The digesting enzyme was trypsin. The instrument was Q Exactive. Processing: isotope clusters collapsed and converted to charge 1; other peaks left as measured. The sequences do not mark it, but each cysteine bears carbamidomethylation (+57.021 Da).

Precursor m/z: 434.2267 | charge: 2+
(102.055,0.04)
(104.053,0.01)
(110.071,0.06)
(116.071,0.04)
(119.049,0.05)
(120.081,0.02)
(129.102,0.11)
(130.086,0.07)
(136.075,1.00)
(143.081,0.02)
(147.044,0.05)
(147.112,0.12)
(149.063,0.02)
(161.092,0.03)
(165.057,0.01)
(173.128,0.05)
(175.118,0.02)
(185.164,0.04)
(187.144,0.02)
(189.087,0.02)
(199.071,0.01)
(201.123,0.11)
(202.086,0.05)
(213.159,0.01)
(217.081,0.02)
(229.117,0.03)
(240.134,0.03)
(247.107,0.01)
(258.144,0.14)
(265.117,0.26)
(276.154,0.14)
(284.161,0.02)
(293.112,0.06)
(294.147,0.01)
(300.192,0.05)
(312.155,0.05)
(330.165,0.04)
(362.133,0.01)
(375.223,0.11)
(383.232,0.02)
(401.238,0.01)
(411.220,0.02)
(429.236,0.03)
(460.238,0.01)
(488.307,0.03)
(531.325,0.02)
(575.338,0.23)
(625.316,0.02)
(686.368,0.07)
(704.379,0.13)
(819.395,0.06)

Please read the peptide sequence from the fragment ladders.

The precursor's neutral mass is 866.439 Da, given m/z 434.2267 and charge 2+.

y series read C-terminus first; origin at water plus a proton (19.018):
y1 147.112: +128.094 = K
y2 276.154: +129.042 = E
y3 375.223: +99.069 = V
y4 488.307: +113.084 = L/I
y5 575.338: +87.031 = S
y6 704.379: +129.041 = E
Gap from the last y ion to MH+: 163.07 = Y

Matched peptide: YESLVEK. Calculated mass: 866.439 Da. Caveat: nothing in these steps tells L from I.

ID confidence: 0.99
Matched peaks:
* 102.055 = Imm-E
* 129.102 = y1-H2O+
* 130.086 = y1-NH3+
* 136.075 = Imm-Y
* 147.112 = y1+
* 173.128 = internal SL-CO
* 185.164 = internal LV-CO
* 189.087 = internal ES-CO
* 199.071 = internal ES-H2O
* 201.123 = internal SL
* 213.159 = internal LV
* 217.081 = internal ES
* 229.117 = internal VE
* 258.144 = y2-H2O+
* 265.117 = a2+
* 276.154 = y2+
* 293.112 = b2+
* 300.192 = internal SLV
* 312.155 = internal ESL-H2O
* 330.165 = internal ESL
* 362.133 = b3-H2O+
* 375.223 = y3+
* 429.236 = internal ESLV
* 488.307 = y4+
* 575.338 = y5+
* 686.368 = y6-H2O+
* 704.379 = y6+